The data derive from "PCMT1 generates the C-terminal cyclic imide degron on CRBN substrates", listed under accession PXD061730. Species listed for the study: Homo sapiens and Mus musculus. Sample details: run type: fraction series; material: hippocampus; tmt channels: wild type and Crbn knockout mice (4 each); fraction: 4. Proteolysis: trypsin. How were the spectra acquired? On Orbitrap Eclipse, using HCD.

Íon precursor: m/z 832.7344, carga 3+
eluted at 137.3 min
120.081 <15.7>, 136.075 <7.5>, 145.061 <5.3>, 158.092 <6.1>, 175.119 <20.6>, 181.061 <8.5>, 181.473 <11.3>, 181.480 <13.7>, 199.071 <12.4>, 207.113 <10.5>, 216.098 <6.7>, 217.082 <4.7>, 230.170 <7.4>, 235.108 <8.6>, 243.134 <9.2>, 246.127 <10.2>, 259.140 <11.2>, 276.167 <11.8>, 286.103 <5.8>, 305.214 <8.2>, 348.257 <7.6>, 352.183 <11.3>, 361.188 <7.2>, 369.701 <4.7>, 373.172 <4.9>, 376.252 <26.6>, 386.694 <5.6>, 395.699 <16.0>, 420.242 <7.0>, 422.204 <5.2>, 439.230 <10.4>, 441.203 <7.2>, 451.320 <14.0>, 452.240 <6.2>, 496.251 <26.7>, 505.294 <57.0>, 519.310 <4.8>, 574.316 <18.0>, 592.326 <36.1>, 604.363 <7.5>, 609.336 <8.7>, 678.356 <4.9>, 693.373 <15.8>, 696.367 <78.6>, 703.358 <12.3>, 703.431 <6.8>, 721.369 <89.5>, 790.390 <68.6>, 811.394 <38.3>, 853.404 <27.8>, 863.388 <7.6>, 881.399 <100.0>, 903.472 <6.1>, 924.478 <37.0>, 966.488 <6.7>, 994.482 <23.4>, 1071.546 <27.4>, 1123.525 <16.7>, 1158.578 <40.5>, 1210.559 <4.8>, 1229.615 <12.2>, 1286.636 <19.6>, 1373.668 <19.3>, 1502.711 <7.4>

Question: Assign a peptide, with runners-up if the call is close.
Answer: [TMTpro]-AESEC[Carbamidomethyl]LESGASFLDSLGYTR
Match probability: 99%
Other possibilities: none

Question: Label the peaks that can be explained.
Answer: b5 (881.399) | b4 (721.369) | y6 (696.367) | b2 (505.294) | y10 (1158.578) | y7 (811.394) | y8 (924.478) | b3 (592.326) | a5 (853.404) | y9 (1071.546) | y4 (496.251) | b1 (376.252) | b6 (994.482) | y1 (175.119) | y12 (1286.636) | y13 (1373.668) | b3-H2O (574.316) | b7 (1123.525) | a4 (693.373) | imm F (120.081) | internal ES-H2O (199.071) | b4-H2O (703.358) | y11 (1229.615) | y2 (276.167) | y2-NH3 (259.140) | internal SF-CO (207.113) | y3 (439.230) | internal LE (243.134) | y5 (609.336) | internal SF (235.108) | cleaved tag (305.214) | b5-H2O (863.388) | a1 (348.257) | imm Y (136.075) | y14 (1502.711) | a6 (966.488) | internal SGA (216.098) | y1-NH3 (158.092) | internal SG (145.061) | y3-NH3 (422.204) | internal DSLG (373.172) | y6-H2O (678.356) | b8 (1210.559) | internal ES (217.082)

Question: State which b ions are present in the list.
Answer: b1, b2, b3, b4, b5, b6, b7 and b8.